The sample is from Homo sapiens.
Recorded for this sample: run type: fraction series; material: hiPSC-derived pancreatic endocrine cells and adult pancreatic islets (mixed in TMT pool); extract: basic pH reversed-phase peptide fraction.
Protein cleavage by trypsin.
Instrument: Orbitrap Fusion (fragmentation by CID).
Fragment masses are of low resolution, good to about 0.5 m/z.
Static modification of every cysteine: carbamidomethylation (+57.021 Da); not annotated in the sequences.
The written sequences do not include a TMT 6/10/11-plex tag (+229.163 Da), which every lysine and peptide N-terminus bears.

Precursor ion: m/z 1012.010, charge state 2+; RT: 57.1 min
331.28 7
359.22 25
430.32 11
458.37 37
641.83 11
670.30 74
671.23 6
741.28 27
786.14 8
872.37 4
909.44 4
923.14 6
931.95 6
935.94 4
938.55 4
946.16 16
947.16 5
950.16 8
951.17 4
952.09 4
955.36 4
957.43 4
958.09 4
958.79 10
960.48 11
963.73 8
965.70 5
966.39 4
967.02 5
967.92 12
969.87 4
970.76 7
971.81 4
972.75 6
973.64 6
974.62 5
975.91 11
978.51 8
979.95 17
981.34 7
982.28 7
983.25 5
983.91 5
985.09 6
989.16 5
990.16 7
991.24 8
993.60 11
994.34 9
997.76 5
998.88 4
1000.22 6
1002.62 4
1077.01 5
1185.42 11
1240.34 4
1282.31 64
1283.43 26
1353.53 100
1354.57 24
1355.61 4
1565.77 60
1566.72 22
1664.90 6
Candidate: EVPDAPPAACPEVSQAR
Reliability: secure, 99%
Lower-ranked matches: n/a
Modified residues: only the fixed ones
Chemical formula: C83[13C]4H140N23[15N]O29S
Bonds covered: 7 of 16
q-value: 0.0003
Order taken from the database: P3-D4, P7-A9, P11-R17
Interpreted peaks:
331.28 7 a1
359.22 25 b1
430.32 11 a2
458.37 37 b2
641.83 11 y12(2+)
670.30 74 b4
671.23 6 unknown
741.28 27 b5
786.14 8 y7
872.37 4 unknown
909.44 4 unknown
923.14 6 unknown
931.95 6 unknown
935.94 4 unknown
938.55 4 unknown
946.16 16 y8
947.16 5 y8 isotope
950.16 8 unknown
951.17 4 unknown
952.09 4 unknown
955.36 4 unknown
957.43 4 unknown
958.09 4 unknown
958.79 10 unknown
960.48 11 unknown
963.73 8 unknown
965.70 5 unknown
966.39 4 unknown
967.02 5 unknown
967.92 12 unknown
969.87 4 unknown
970.76 7 unknown
971.81 4 unknown
972.75 6 unknown
973.64 6 unknown
974.62 5 unknown
975.91 11 unknown
978.51 8 a8
979.95 17 unknown
981.34 7 unknown
982.28 7 unknown
983.25 5 unknown
983.91 5 unknown
985.09 6 unknown
989.16 5 unknown
990.16 7 unknown
991.24 8 unknown
993.60 11 unknown
994.34 9 unknown
997.76 5 unknown
998.88 4 unknown
1000.22 6 y9-NH3
1002.62 4 unknown
1077.01 5 unknown
1185.42 11 y11
1240.34 4 unknown
1282.31 64 y12
1283.43 26 y12 isotope
1353.53 100 y13
1354.57 24 y13 isotope
1355.61 4 unknown
1565.77 60 y15
1566.72 22 y15 isotope
1664.90 6 unknown